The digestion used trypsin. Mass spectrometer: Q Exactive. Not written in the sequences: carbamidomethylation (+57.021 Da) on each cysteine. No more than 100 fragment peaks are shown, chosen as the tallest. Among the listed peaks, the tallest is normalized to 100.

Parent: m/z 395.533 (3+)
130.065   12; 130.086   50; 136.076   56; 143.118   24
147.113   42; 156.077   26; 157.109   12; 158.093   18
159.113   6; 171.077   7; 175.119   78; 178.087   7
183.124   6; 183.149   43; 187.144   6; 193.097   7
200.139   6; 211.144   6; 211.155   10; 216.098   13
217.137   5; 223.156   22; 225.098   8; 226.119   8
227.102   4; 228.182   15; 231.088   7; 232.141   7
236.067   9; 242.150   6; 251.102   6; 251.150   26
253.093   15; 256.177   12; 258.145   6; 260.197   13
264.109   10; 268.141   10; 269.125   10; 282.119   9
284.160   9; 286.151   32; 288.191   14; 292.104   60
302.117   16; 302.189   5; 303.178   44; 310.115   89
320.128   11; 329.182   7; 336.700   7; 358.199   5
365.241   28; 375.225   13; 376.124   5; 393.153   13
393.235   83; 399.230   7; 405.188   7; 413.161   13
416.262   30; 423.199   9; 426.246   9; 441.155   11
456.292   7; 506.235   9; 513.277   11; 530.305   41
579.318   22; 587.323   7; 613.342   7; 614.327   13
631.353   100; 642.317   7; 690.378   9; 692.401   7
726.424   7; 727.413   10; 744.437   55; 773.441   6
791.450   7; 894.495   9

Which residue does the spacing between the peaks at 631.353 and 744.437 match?
Observed 113.084, residue mass 113.084, matched to leucine or isoleucine (L/I).

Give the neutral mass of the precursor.
With 1.00728 as the proton mass, (m/z − 1.00728) × 3 = 1183.577 Da.

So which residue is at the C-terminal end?
Arginine [R].

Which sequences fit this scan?
1. MGDHLTNIQR [99%]

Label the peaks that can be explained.
y5 (631.353) | int. GDH (310.115) | y1 (175.119) | y6 (744.437) | y2 (303.178) | y4 (530.305) | y2-NH3 (286.151) | y3 (416.262) | y1-NH3 (158.093) | y5-NH3 (614.327) | a4 (413.161) | y1-H2O (157.109) | b4 (441.155) | y4-NH3 (513.277) | y6-NH3 (727.413) | int. GDHL (423.199) | y5-H2O (613.342) | y6-H2O (726.424) | int. LTN (329.182)
Probable co-eluting peptide: RVHPISTMIK [z=3] - y1 (147.113) | b2 (256.177) | y2 (260.197) | b3 (393.235) | y5 (579.318) | y6 (692.401) | b7 (791.450)